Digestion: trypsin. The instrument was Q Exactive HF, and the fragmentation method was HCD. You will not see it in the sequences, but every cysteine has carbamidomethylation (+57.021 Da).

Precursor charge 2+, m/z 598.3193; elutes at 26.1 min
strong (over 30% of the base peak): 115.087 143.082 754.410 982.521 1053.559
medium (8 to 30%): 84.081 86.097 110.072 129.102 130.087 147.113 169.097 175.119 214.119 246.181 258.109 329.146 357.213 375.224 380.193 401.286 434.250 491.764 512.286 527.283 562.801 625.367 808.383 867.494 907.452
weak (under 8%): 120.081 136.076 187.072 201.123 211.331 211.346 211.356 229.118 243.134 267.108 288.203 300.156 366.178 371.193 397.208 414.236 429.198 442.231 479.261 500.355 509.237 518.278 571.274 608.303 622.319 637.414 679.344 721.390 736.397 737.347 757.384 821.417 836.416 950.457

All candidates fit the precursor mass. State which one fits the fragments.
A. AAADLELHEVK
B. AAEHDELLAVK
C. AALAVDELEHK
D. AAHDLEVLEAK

Answer: A (AAADLELHEVK). Matched fragment ions of the b and y series: 20 for A, 7 for B, 5 for C and 5 for D.

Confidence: confident, 99%
Fragment ions: 147.113 (y1), 246.181 (y2), 375.224 (y3), 512.286 (y4), 625.367 (y5), 754.410 (y6), 867.494 (y7), 434.250 (y7(2+)), 982.521 (y8), 491.764 (y8(2+)), 1053.559 (y9), 527.283 (y9(2+)), 562.801 (y10(2+)), 143.082 (b2), 214.119 (b3), 329.146 (b4), 442.231 (b5), 571.274 (b6), 821.417 (b8), 950.457 (b9), 129.102 (y1-H2O), 130.087 (y1-NH3), 357.213 (y3-H2O), 736.397 (y6-H2O), 518.278 (y9-H2O(2+)), 115.087 (a2), 414.236 (a5), 187.072 (AD internal), 201.123 (DL-CO internal), 229.118 (DL internal), 243.134 (LE internal), 258.109 (AAD internal), 267.108 (HE internal), 300.156 (ADL internal), 366.178 (HEV internal), 371.193 (AADL internal), 380.193 (ELH internal), 429.198 (ADLE internal), 479.261 (LHEV internal), 509.237 (ELHE internal), 84.081 (imm K-NH3), 86.097 (imm L/I), 110.072 (imm H)